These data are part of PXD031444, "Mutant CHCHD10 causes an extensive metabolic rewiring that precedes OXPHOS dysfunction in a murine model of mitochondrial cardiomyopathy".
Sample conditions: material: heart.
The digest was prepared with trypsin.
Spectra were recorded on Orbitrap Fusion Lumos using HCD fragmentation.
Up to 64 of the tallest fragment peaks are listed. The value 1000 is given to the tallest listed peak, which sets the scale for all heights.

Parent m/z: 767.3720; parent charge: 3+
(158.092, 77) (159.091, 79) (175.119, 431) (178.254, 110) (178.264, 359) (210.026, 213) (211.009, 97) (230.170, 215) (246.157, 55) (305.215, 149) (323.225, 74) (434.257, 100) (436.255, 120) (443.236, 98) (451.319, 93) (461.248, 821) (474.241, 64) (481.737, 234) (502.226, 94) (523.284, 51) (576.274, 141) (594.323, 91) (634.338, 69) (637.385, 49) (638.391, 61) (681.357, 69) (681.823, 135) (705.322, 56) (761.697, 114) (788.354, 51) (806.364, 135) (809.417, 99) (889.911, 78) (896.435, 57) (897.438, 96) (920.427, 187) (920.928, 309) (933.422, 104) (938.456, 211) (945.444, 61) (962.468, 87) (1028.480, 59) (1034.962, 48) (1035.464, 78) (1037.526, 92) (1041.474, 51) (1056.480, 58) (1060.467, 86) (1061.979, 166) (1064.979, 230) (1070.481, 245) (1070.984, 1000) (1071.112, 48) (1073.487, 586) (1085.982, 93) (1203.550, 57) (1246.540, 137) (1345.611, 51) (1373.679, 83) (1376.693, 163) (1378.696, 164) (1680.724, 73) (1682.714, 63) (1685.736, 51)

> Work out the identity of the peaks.
158.092: y(1)-NH3; 159.091: W immonium; 175.119: y(1); 246.157: y(2); 305.215: intact tag; 436.255: b(1); 443.236: y(4)-H2O; 461.248: y(4); 481.737: y(8) 2+; 502.226: DRTE internal; 523.284: b(2); 576.274: y(5); 594.323: b(3); 681.357: b(4); 681.823: y(11) 2+; 705.322: y(6); 761.697: p-NH3 3+; 788.354: y(7)-H2O; 806.364: y(7); 809.417: b(5); 920.427: b(13) 2+; 920.928: b(13) 2+ 13C; 938.456: b(6); 945.444: y(8)-NH3; 962.468: y(8); 1037.526: b(7); 1060.467: y(9)-NH3; 1246.540: y(10)-NH3; 1345.611: y(11)-NH3

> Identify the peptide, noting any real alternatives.
[TMTpro]-MSASQEVWDRTEDQSAR
Posterior probability: 99%
Could also be: none found

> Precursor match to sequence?
The m/z calculates to 767.3681, so the error is +5.1 ppm.

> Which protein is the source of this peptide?
Cardiomyopathy-associated protein 5 (Cmya5, Q70KF4), residues 3147 to 3163.

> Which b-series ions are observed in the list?
b1, b2, b3, b4, b5, b6, b7 and b13.

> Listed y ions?
y1, y2, y4, y5, y6, y7, y8 and y11.